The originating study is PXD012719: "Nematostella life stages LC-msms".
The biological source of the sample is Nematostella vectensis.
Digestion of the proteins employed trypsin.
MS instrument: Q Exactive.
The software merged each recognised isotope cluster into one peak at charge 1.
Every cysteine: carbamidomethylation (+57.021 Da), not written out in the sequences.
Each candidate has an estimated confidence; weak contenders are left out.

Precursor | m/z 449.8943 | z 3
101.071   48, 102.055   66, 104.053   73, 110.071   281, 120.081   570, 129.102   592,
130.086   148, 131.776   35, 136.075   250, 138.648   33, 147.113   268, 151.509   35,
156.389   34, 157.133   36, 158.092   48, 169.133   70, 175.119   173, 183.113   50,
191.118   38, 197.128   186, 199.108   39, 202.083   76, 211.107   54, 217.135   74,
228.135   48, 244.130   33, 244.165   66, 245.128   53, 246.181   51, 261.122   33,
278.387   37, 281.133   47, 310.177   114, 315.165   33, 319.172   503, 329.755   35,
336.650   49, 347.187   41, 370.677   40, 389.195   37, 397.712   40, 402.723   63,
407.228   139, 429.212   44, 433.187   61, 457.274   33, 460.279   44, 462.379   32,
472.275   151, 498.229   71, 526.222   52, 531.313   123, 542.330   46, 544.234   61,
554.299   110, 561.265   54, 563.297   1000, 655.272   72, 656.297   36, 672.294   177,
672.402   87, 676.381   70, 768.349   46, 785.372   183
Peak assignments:
  175.12 y1
  319.17 y3
  563.30 y5
  676.38 y6
  402.72 y7²⁺
  244.13 b2
  429.21 b4
  544.23 b5
  672.29 b6
  336.65 b6²⁺
  785.37 b7
  158.09 y1-NH3
  245.13 y2-NH3
  433.19 y4-NH3
  526.22 b5-H2O
  655.27 b6-NH3
  768.35 b7-NH3
  101.07 imm Q
  104.05 imm M
First choice: DKNADQIIMGSR [confident]
Mods: none
Formula: C54H94N18O20S
Monoisotopic mass: 1346.6612 Da
Bonds covered: 7 of 11
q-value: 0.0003
Order not fixed by the main ion series: D1-K2, N3-A4, I8-M9, G10-S11